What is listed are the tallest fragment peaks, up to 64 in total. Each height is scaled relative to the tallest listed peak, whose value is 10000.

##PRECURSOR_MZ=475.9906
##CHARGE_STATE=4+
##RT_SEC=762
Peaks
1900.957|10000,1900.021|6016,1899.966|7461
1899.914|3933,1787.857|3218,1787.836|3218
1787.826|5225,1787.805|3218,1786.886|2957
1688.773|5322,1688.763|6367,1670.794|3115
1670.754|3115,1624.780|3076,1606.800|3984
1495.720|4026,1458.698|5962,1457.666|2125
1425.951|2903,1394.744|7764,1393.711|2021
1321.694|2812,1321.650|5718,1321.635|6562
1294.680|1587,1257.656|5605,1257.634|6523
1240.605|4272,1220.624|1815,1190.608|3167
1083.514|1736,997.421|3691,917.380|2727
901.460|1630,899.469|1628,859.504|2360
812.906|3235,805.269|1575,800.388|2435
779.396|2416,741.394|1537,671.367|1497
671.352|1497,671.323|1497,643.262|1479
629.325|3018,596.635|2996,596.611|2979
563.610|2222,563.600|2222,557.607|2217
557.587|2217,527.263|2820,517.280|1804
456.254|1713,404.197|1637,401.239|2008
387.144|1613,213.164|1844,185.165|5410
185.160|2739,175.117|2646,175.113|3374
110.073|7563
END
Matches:
* LVETHMARVEAM(+15.99)LNDR (medium, 80%)
* LVETHM(+15.99)ARVEAMLNDR (very low, 20%)
Too few site-determining ions to place the modification firmly.
Species: Homo sapiens
Ions assigned (top candidate):
ion	m/z
imm H	110.073
y1	175.117
a2	185.165
b2	213.164
y3	404.197
int ARVE	456.254
y4	517.280
y14^3+	563.600
y15^3+	596.611
y6-64	671.352
y7-64	800.388
y8-64	899.469
y10	1190.608
b11-17	1220.624
y11-64	1257.634
y11	1321.635
y12	1458.698
y14-64	1624.780
y14-18	1670.754
y14	1688.773
y15	1787.857
precursor	1900.957

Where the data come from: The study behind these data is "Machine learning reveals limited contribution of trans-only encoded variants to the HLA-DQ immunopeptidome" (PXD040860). The sample material stems from Homo sapiens. The sample: run type: fraction series; strain: IHW09013; material: HLA-homozygous B lymphoblastoid cells; medium: RPMI with 15% fetal bovine serum and sodium pyruvate; extract: HLA-DQ-bound peptides (SPVL3 antibody affinity eluate); fraction: RP-HPLC fraction 22. No protease was added before measurement. The experiment used TripleTOF 5600 as its mass spectrometer.